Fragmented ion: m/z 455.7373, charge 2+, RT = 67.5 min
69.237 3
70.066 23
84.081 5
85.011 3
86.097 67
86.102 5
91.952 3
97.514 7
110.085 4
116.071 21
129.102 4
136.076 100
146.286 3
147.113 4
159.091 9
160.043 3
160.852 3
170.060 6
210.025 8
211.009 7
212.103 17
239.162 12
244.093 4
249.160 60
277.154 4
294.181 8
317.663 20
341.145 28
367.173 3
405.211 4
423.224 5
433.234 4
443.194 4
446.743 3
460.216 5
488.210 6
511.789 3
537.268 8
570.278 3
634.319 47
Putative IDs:
* LYPNEFK: firm, 99%
Modifications: none; Elemental formula: C44H63N9O12; Theoretical neutral mass: 909.4596 Da; Precursor mass error: +0.5 ppm; Share of listed intensity explained: 77%; Bonds covered: 5 of 6; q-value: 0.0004
What each peak is: 136.076 [immonium Y] | 86.097 [immonium L/I] | 249.160 [a2] | 634.319 [y5] | 341.145 [internal PNE] | 70.066 [immonium P] | 317.663 [y5 2+] | 212.103 [internal PN] | 537.268 [y4] | 294.181 [y2] | 488.210 [internal PNEF] | 423.224 [y3] | 84.081 [immonium K-NH3] | 277.154 [b2] | 405.211 [y3-H2O] | 147.113 [y1] | 244.093 [internal NE] | 129.102 [y1-H2O]

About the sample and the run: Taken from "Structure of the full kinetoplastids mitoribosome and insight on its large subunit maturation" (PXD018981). Species listed for the study: Leishmania tarentolae and Trypanosoma cruzi cruzi. Cryo-EM study of mitoribosomes purified from the kinetoplastid parasites Leishmania tarentolae and Trypanosoma cruzi. Proteomics of the purified mitoribosome samples identifies their protein composition. The two species are analysed separately, without a treatment comparison. Peptides were generated by digestion with trypsin. The instrument in this experiment was Q Exactive.